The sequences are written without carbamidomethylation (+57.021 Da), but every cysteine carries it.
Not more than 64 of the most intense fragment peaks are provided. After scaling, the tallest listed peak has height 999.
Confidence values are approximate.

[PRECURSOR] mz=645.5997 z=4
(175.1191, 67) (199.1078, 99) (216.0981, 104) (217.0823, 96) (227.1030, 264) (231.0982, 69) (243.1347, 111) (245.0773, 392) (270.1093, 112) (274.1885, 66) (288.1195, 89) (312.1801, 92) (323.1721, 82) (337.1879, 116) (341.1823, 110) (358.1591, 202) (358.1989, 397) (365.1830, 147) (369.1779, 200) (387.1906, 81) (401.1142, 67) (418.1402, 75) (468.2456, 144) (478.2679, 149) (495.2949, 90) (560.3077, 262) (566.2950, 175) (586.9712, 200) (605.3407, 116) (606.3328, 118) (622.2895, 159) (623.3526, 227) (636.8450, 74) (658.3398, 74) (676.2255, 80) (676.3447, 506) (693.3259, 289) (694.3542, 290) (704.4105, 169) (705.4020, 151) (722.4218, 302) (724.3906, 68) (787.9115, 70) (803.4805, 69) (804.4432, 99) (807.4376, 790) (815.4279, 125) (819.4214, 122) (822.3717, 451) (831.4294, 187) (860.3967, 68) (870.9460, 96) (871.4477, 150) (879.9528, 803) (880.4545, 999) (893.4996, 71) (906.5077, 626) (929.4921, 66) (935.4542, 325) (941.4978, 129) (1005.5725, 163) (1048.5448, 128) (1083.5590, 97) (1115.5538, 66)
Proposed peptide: QPGVIQVVPSQTYQLHKPGGGGGFK
Probability correct: 0.90
Next best: none
Elemental formula: C117H183N33O33 | Backbone bonds with an ion: 9 of 24 | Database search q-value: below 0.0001 | Observed mass: 2578.370 Da
Peak labels:
(175.1191, 67)(none) (199.1078, 99)(none) (216.0981, 104)(none) (217.0823, 96)(none) (227.1030, 264)(none) (231.0982, 69)(none) (243.1347, 111)(none) (245.0773, 392)(none) (270.1093, 112)(none) (274.1885, 66)(none) (288.1195, 89)(none) (312.1801, 92)(none) (323.1721, 82)(none) (337.1879, 116)(none) (341.1823, 110)(none) (358.1591, 202)(none) (358.1989, 397)(none) (365.1830, 147)(b4-NH3) (369.1779, 200)(none) (387.1906, 81)(none) (401.1142, 67)(none) (418.1402, 75)(none) (468.2456, 144)(none) (478.2679, 149)(b5-NH3) (495.2949, 90)(b5) (560.3077, 262)(none) (566.2950, 175)(none) (586.9712, 200)(y17 3+) (605.3407, 116)(b6-H2O) (606.3328, 118)(b6-NH3) (622.2895, 159)(none) (623.3526, 227)(b6) (636.8450, 74)(none) (658.3398, 74)(none) (676.2255, 80)(none) (676.3447, 506)(y8) (693.3259, 289)(none) (694.3542, 290)(none) (704.4105, 169)(b7-H2O) (705.4020, 151)(b7-NH3) (722.4218, 302)(b7) (724.3906, 68)(none) (787.9115, 70)(y15 2+) (803.4805, 69)(b8-H2O) (804.4432, 99)(y9) (807.4376, 790)(none) (815.4279, 125)(none) (819.4214, 122)(none) (822.3717, 451)(none) (831.4294, 187)(y16 2+) (860.3967, 68)(none) (870.9460, 96)(y17-H2O 2+) (871.4477, 150)(y17-NH3 2+) (879.9528, 803)(y17 2+) (880.4545, 999)(y17 2+ 13C) (893.4996, 71)(none) (906.5077, 626)(none) (929.4921, 66)(y18 2+) (935.4542, 325)(none) (941.4978, 129)(y10) (1005.5725, 163)(b10) (1048.5448, 128)(none) (1083.5590, 97)(none) (1115.5538, 66)(none)

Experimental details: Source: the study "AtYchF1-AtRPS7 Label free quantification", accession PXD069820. The sample comes from Arabidopsis thaliana. Recorded for this sample: material: whole seedlings; time: 11 days old. The sample was digested using trypsin. Mass spectrometer Orbitrap Fusion Lumos, fragmentation HCD.